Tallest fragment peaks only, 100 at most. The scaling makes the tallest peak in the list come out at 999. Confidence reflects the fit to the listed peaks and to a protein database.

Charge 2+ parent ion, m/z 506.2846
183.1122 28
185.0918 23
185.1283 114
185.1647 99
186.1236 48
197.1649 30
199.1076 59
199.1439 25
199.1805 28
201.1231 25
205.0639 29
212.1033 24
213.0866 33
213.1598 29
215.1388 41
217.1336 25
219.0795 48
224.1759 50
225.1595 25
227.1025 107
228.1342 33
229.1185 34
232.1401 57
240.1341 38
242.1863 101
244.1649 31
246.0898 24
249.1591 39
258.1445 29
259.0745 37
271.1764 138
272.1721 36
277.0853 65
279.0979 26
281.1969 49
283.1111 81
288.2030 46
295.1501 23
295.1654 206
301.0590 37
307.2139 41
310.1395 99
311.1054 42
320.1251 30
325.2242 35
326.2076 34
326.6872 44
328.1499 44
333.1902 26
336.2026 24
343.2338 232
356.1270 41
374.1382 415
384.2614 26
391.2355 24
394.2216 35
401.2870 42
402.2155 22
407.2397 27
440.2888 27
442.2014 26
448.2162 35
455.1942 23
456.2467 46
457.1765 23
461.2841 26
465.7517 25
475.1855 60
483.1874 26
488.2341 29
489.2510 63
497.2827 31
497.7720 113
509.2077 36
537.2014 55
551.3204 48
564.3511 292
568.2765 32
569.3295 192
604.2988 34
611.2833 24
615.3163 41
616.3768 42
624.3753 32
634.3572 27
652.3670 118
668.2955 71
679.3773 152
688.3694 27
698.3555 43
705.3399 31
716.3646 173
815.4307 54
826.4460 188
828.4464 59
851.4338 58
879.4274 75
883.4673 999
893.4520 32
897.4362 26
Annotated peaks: y2 = 288.2030 | y3 = 401.2870 | y4 = 564.3511 | y5 = 679.3773 | y6 = 826.4460 | y7 = 883.4673 | b2 = 186.1236 | b3 = 333.1902 | b4 = 448.2162 | b5 = 611.2833 | y2-NH3 = 271.1764 | y3-NH3 = 384.2614 | precursor-H2O^2 = 497.2827 | precursor-NH3^2 = 497.7720 | GFD internal = 320.1251 | GFDY internal = 483.1874
Candidate: KGFDYLIR
Confidence in the match: high
Alternatives: none close
Mods: none; Calculated mass: 1010.5549 Da; Precursor error: -0.3 ppm; Intensity explained: 33%; Bonds covered: 6 of 7; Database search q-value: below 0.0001; Protein match: Glycosyl transferase (CT0225, Q8KFU6); Position in protein: 167-174; Taxon: Chlorobaculum tepidum

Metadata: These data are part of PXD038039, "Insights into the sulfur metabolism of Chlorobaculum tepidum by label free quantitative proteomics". Sampled organism(s): Chlorobaculum tepidum TLS. Recorded for this sample: material: whole cell lysate; time: 40 hours post incubation. Digestion enzyme: trypsin. Method used for fragmentation: HCD.